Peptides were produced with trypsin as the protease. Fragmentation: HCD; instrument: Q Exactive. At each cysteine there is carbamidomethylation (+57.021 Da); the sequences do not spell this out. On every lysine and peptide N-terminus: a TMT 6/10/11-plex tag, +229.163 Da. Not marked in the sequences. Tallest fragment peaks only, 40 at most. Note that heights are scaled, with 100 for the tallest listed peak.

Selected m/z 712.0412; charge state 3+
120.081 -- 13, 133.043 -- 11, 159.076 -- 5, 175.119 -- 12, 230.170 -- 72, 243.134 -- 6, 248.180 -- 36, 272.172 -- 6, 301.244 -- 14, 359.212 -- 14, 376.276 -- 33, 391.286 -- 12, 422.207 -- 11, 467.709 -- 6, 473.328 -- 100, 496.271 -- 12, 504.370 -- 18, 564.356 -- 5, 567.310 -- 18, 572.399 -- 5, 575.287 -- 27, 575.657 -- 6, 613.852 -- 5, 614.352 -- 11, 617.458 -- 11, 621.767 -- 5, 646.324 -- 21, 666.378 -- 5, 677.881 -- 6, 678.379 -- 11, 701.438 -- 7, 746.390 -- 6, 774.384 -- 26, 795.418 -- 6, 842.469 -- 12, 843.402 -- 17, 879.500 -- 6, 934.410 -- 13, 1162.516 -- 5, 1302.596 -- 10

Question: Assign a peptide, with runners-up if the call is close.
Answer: TEDAQCIDGTIEVPK - 0.99

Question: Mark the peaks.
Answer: 376.276: y1, 473.328: y2, 572.399: y3, 701.438: y4, 575.287: b3, 646.324: b4, 774.384: b5, 934.410: b6, 1162.516: b8, 1302.596: b10-H2O, 746.390: a5, 133.043: C(cam) immonium, 230.170: intact tag